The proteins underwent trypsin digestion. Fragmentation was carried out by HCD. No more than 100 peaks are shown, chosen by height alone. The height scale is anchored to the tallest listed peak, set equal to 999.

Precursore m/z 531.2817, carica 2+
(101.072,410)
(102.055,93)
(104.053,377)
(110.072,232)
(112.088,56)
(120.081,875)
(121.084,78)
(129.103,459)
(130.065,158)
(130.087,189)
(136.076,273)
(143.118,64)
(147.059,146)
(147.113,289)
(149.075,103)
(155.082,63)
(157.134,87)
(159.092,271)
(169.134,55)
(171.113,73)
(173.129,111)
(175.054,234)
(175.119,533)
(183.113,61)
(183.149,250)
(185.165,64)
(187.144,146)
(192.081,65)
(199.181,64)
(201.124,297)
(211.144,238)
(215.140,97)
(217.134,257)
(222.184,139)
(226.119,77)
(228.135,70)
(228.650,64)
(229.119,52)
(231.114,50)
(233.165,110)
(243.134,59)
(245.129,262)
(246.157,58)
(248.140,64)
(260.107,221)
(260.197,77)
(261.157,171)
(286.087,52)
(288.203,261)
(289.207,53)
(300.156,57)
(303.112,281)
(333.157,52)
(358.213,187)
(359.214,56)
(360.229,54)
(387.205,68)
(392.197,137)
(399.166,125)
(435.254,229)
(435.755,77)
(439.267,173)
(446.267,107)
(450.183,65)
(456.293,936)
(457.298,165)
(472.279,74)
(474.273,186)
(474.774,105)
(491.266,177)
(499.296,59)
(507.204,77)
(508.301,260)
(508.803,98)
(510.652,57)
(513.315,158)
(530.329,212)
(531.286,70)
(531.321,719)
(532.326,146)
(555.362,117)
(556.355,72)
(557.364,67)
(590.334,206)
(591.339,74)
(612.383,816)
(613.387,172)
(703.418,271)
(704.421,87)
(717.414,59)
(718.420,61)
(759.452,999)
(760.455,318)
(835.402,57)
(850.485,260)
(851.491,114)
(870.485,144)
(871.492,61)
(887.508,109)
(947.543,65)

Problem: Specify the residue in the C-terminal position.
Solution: Arginine, i.e. R.

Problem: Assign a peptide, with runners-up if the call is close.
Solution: [Carbamyl]-MQFGVPLAR
Posterior probability: 99%

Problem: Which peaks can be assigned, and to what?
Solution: 101.072 = imm. Q; 104.053 = imm. M; 112.088 = imm. R-NH3; 120.081 = imm. F; 121.084 = imm. F M+1; 147.059 = a1; 175.054 = b1; 175.119 = y1; 228.650 = y4 2+; 246.157 = y2; 286.087 = b2-NH3; 303.112 = b2; 333.157 = int(QFG); 439.267 = y4-NH3; 450.183 = b3; 456.293 = y4; 457.298 = y4 M+1; 507.204 = b4; 531.286 = precursor 2+; 555.362 = y5; 612.383 = y6; 613.387 = y6 M+1; 759.452 = y7; 760.455 = y7 M+1; 870.485 = y8-NH3; 871.492 = y8-NH3 M+1; 887.508 = y8
Probable co-eluting peptide: LPFIVVMNK, 2+, precursor 530.82. Ions: 147.113 = y1; 211.144 = b2; 261.157 = y2; 358.213 = b3; 392.197 = y3; 491.266 = y4; 590.334 = y5; 703.418 = y6; 850.485 = y7; 947.543 = y8